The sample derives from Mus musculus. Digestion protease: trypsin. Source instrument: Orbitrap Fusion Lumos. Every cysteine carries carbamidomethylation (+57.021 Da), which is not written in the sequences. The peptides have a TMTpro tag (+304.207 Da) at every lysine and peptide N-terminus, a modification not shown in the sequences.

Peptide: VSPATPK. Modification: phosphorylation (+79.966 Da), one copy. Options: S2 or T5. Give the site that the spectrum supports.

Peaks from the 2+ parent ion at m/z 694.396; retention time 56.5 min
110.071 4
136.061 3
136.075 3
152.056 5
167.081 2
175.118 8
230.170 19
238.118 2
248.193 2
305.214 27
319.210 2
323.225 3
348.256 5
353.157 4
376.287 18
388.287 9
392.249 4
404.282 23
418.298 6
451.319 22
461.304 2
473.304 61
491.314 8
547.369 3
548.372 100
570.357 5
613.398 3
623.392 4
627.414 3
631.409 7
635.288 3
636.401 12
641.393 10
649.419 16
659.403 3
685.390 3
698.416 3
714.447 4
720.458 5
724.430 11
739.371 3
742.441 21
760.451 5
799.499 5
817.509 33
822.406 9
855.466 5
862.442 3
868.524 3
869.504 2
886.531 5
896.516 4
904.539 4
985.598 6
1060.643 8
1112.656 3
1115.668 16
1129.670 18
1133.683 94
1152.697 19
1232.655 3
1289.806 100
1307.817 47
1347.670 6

The modified residue is S2: VS[Phospho]PATPK. The ions y3 at 649.419, y4 at 720.458 and y5 at 817.509 fit S2 and not T5.

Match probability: 99%
Peak labels:
tag ion	305.214
a1	376.287
b1	404.282
y1	451.319
b2-H3PO4	473.304
y2	548.372
b3-H3PO4	570.357
y3-H2O	631.409
b4-H3PO4	641.393
y3	649.419
prec-H2O++	685.390
y4	720.458
b4	739.371
b5-H3PO4	742.441
y5-H2O	799.499
y5	817.509
b5-H2O	822.406
y6-H3PO4	886.531